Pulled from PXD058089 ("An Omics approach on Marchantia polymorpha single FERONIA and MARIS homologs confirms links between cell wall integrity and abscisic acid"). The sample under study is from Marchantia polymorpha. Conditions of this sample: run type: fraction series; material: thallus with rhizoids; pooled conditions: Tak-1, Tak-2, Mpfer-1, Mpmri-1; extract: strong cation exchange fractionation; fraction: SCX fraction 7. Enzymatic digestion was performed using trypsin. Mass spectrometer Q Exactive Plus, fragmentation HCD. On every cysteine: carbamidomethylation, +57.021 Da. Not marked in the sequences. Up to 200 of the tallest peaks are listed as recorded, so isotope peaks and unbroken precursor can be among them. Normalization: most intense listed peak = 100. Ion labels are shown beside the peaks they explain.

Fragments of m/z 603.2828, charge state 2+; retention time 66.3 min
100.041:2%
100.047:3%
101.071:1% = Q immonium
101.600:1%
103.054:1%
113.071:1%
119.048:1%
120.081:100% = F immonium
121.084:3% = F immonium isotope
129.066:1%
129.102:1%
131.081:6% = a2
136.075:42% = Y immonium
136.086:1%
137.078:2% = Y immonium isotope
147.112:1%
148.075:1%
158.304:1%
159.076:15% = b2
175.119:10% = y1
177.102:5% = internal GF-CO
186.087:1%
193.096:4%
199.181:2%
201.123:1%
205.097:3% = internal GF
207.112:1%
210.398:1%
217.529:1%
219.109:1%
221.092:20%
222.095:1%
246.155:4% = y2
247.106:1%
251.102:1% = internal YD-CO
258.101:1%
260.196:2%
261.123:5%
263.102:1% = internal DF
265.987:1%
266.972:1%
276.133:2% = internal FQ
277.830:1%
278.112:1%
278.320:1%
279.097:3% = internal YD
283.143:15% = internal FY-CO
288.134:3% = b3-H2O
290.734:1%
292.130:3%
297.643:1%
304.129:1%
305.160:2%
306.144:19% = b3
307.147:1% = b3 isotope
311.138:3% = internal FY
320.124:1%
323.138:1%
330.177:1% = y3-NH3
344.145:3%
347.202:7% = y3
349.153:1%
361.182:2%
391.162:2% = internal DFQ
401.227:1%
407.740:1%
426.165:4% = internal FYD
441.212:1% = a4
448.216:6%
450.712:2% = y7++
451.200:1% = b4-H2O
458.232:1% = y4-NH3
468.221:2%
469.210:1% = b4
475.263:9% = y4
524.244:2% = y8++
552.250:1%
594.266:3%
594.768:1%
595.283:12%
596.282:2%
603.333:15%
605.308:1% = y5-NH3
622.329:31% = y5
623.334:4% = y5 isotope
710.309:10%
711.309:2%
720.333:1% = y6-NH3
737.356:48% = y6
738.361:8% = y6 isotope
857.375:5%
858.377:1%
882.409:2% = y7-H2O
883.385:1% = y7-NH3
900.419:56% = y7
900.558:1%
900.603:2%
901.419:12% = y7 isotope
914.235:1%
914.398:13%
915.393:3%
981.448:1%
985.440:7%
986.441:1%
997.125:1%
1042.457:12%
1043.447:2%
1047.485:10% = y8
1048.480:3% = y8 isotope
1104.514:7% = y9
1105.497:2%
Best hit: TGFYDFQTAR - 99%
Molecular formula: C55H76N14O17; Calculated mass: 1204.5513 Da; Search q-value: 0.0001; Precursor neutral mass: 1204.551 Da; Residues the ladder does not order: none
Further peaks fit a co-eluting peptide: YGAGFDFSADR, charge 2, m/z 603.26; its peaks: b2 221.092, b3 292.130, y3 361.182, y4 448.216, y5 595.283, y6 710.309, y7 857.375, y8 914.398, y9 985.440, y10 1042.457